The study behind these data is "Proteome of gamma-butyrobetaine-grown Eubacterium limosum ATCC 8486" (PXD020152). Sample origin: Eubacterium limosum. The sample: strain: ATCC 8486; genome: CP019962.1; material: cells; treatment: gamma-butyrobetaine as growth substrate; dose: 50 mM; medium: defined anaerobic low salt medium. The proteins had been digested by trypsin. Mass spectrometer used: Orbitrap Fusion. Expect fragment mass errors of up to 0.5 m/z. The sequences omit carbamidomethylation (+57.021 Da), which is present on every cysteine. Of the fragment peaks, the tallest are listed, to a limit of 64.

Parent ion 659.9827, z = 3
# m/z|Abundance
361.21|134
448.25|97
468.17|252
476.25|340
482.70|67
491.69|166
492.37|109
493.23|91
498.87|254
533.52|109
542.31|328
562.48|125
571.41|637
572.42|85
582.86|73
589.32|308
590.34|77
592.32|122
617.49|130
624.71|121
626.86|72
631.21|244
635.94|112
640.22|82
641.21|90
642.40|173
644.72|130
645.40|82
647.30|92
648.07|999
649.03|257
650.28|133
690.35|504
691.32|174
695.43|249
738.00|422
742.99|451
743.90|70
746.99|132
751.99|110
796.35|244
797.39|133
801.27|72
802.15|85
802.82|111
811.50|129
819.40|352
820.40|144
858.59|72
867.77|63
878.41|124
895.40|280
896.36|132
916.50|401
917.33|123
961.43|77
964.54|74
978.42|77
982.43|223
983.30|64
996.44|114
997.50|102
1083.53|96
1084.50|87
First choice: ENLEYFVTYETIDDVK
Match confidence: 99%
Next best: -
Molecular formula: C90H132N18O32; Precursor mass error: +0.4 ppm; Bonds covered: 12 of 15; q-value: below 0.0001; Precursor neutral mass: 1976.926 Da; Order not shown by the fragments: E1-N2, Y5-F6, D14-V15
Fragment assignments:
361.21: y3
468.17: b4-H2O
476.25: y4
482.70: y8-H2O²⁺
491.69: y8²⁺
498.87: b8²⁺
542.31: y9²⁺
571.41: b9-H2O²⁺
582.86: y10-H2O²⁺
589.32: y5
590.34: y5 13C
635.94: b10-H2O²⁺
644.72: b10²⁺
690.35: y6
691.32: y6 13C
695.43: b11²⁺
738.00: y12-H2O²⁺
742.99: b12-H2O²⁺
746.99: y12²⁺
751.99: b12²⁺
796.35: b6
797.39: b6 13C
811.50: y13²⁺
819.40: y7
820.40: y7 13C
867.77: y14²⁺
878.41: b7-NH3
895.40: b7
896.36: b7 13C
916.50: b15²⁺
964.54: y8-H2O
978.42: b8-H2O
982.43: y8
983.30: y8 13C
996.44: b8
1083.53: y9